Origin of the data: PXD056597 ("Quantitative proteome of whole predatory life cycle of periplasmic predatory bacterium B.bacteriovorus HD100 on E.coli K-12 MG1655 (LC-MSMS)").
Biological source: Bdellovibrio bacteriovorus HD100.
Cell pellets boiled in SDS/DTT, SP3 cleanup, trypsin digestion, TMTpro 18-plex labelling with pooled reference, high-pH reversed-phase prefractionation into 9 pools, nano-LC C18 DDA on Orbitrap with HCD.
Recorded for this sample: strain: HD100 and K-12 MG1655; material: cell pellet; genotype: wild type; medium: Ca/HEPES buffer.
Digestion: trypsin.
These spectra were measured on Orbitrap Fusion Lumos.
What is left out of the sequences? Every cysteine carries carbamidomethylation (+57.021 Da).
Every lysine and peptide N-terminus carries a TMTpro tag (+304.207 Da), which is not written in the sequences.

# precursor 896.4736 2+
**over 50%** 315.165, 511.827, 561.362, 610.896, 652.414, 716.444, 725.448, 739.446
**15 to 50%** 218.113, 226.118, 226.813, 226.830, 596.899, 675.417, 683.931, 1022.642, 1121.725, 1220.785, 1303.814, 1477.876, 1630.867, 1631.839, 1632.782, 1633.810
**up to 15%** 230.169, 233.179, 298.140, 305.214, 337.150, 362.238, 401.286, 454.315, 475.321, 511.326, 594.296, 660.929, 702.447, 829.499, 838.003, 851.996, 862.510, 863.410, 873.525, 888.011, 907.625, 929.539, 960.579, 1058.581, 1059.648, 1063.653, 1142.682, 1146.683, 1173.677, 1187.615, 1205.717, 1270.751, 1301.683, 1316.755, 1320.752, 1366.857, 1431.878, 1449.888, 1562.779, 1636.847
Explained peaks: 401.286 (y3 +IIR), 929.539 (y9), 1058.581 (y10 +E), 1187.615 (y11 +E), 1301.683 (y12 +N), 362.238 (b1 +G), 863.410 (b5), 305.214 (whole tag)
Assignment: GENEELASAGEIIR, probability 0.90
Formula: C69[13C]7H127N19[15N]2O28
Calculated mass: 1790.9335 Da
Error: -0.5 ppm
From protein: Uncharacterized protein (Bd0739, Q6MPV1)
Position in protein: 280-293
Order taken from the database: L6-E11, I12-R14